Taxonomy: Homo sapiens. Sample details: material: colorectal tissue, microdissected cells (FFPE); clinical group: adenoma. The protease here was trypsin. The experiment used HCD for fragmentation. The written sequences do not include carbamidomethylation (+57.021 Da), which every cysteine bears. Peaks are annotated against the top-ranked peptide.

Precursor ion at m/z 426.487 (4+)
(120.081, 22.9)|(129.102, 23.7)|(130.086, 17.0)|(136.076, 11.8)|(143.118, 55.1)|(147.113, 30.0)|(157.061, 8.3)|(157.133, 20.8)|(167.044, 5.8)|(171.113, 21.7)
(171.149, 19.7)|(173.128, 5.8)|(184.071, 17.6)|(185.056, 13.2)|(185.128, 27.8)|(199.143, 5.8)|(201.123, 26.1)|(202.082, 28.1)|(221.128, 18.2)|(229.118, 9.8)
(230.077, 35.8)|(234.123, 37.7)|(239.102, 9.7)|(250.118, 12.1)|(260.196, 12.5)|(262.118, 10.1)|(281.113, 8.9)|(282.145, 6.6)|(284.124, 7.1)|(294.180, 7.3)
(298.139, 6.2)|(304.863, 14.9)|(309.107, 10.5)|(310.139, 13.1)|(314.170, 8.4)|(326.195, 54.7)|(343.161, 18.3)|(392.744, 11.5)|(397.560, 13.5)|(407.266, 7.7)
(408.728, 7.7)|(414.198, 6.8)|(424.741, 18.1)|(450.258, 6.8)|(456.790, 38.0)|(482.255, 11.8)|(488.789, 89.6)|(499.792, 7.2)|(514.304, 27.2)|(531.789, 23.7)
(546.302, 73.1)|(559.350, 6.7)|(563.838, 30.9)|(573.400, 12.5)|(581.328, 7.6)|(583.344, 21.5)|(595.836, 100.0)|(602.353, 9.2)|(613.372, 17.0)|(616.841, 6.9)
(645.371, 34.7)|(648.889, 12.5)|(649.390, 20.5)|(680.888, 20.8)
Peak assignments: 147.113 (y1 +K), 488.789 (y8++), 326.195 (y8+++), 546.302 (y9++ +D), 595.836 (y10++ +V), 397.560 (y10+++), 645.371 (y11++ +V), 680.888 (y12++ +A), 230.077 (b2 +ND), 343.161 (b3 +L), 414.198 (b4 +A), 129.102 (y1-H2O), 130.086 (y1-NH3), 456.790 (y8-CH4SO++), 514.304 (y9-CH4SO++), 563.838 (y10-CH4SO++), 613.372 (y11-CH4SO++), 648.889 (y12-CH4SO++), 202.082 (a2), 314.170 (int. VVD)
Proposed peptides:
- NDLAVVDVRIGM(+15.99)TRK - near certain, 99%
Modifications: oxidation on M12
Elemental formula: C71H127N23O23S
Theoretical neutral mass: 1701.9196 Da
Bond coverage: 7 of 14
From protein: Nucleolin (NCL, P19338)
Species: Homo sapiens
Measured neutral mass: 1701.919 Da
Residues whose order the peaks leave open: N1-D2, V8-R14